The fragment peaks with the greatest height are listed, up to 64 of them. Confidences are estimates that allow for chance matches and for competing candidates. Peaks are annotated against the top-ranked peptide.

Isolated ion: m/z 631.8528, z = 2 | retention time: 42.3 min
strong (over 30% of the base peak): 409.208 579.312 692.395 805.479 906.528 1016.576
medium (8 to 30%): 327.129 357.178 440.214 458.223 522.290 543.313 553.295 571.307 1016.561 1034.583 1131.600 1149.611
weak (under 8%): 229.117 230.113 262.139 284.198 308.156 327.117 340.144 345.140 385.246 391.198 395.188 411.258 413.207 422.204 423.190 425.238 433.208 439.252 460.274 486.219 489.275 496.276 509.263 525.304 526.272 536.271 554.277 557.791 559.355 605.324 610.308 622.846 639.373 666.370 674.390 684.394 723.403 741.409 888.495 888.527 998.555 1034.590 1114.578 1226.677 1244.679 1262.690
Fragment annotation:
y2+ 262.14
y3+ 409.21
y4+ 522.29
y5+ 579.31
y6+ 692.40
y7+ 805.48
y8+ 906.53
y9+ 1034.59
y10+ 1149.61
b2+ 229.12
b3+ 357.18
b4+ 458.22
b5+ 571.31
b6+ 684.39
b7+ 741.41
y3-H2O+ 391.20
y6-H2O+ 674.39
y9-H2O+ 1016.58
y10-H2O+ 1131.60
b4-H2O+ 440.21
b5-H2O+ 553.30
b5-NH3+ 554.28
b7-H2O+ 723.40
a5+ 543.31
parent-H2O++ 622.85
parent+ 1262.69
int. QT 230.11
int. LIG 284.20
int. DQT-H2O 327.13
int. DQT 345.14
int. TLIG 385.25
int. GIFD 433.21
Best candidate: LDQTLIGIFDK, firm, 99%
Molecular formula: C58H95N13O18
Mass error: -0.6 ppm
Matched intensity: 78%
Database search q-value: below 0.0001
Protein: Aminoacyl-histidine dipeptidase (CCNA_03127, A0A0H3CE08)
Protein positions: 307-317
Species: Caulobacter vibrioides
Residues the ladder does not order: D10-K11

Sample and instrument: Species: Caulobacter vibrioides NA1000. Recorded for this sample: strain: NA1000; material: whole cells. Peptides were generated by digestion with trypsin. Note that the instrument was timsTOF Pro.